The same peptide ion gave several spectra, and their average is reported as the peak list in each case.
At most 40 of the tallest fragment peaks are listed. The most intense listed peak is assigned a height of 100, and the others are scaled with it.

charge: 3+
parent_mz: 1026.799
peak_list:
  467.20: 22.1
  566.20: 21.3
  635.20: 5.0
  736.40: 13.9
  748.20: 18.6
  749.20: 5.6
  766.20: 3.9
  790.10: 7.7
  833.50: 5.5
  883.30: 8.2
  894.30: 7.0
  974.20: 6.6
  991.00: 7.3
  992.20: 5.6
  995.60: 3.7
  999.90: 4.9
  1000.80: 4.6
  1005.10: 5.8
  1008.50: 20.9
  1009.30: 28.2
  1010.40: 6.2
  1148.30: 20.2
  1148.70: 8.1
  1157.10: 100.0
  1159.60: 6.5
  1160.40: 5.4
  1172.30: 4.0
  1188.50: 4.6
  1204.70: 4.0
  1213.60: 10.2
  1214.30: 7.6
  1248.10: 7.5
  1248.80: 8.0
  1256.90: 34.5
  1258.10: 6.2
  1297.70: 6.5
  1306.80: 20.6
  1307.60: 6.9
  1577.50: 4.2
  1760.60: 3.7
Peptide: Q[Gln->pyro-Glu]GANIVSLPEC[Carbamidomethyl]FNSPYGTNYFPEYAEK, highly likely, 90%
PTMs: cyclisation to pyroglutamate on Q1 and carbamidomethylation on C11 | Explained intensity: 69% | From protein: Omega-amidase NIT2 (Nit2, Q497B0) | Position in protein: 34-60 | Stretches of unproven order: Q1-I5, P9-N13, P15-Y16, G17-Y20, P22-K27
Assignments:
- y(6), 736.40
- y(7), 883.30
- y(13)^2, 790.10
- y(14)^2, 833.50
- y(19)^2, 1157.10
- y(20)^2, 1213.60
- y(21)^2, 1256.90
- y(22)^2, 1306.80
- b(5), 467.20
- b(6), 566.20
- b(8), 766.20
- b(16), 1760.60
- b(21)^2, 1172.30
- y(20)-H2O^2, 1204.70
- y(21)-H2O^2, 1248.10
- y(21)-NH3^2, 1248.80
- y(22)-H2O^2, 1297.70
- b(7)-H2O, 635.20
- b(8)-H2O, 748.20
- y(19)-H2O^2 or y(19)-NH3^2, 1148.30
- b(8)-H2O isotope, 749.20

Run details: The sample was prepared from Rattus norvegicus. Fragmentation technique: CID. Low-resolution MS/MS; allow 0.5 m/z on fragment masses.